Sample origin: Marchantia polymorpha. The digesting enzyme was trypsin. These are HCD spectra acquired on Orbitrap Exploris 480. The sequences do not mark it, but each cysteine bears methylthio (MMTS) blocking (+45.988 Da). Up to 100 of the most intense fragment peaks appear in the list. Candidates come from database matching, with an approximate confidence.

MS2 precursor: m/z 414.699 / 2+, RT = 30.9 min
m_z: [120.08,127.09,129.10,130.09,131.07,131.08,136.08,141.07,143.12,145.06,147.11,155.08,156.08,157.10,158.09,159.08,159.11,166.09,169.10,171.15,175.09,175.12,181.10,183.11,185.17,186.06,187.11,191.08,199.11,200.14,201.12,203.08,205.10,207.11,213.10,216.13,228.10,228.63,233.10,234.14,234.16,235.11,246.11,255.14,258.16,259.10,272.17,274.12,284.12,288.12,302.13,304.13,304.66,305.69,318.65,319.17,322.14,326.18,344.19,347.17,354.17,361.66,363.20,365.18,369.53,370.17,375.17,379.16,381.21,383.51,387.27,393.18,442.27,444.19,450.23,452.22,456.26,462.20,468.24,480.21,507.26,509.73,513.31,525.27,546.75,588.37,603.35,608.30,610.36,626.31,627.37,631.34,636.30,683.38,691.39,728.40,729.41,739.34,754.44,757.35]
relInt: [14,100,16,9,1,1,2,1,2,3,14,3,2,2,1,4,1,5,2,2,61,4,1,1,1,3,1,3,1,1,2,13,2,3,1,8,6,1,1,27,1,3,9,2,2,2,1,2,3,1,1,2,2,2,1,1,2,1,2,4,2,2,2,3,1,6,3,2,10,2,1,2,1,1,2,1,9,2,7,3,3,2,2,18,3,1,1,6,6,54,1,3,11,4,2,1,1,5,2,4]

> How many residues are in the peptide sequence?
8 amino acid residues.

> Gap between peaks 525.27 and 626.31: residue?
That is a gap of 101.04, so it matches threonine (T) (residue mass 101.05).

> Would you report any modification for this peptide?
None to report.

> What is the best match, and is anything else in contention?
AMTGSFSK - 99%

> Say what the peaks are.
120.08: immonium F, 129.10: y1-H2O, 130.09: y1-NH3, 131.08: internal-TG-CO, 141.07: internal-TG-H2O, 145.06: internal-GS, 147.11: y1, 159.08: internal-TG, 175.09: a2, 203.08: b2, 205.10: internal-MT-CO, 207.11: internal-SF-CO, 216.13: y2-H2O, 228.10: internal-TGS-H2O, 233.10: internal-MT, 234.14: y2, 235.11: internal-SF, 246.11: internal-TGS, 304.13: b3, 304.66: y6-H2O++, 322.14: internal-SFS, 363.20: y3-H2O, 370.17: y7-H2O++, 379.16: internal-GSFS, 381.21: y3, 393.18: internal-TGSF, 450.23: y4-H2O, 468.24: y4, 507.26: y5-H2O, 525.27: y5, 608.30: y6-H2O, 626.31: y6, 739.34: y7-H2O, 757.35: y7

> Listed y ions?
y1, y2, y3, y4, y5, y6 and y7.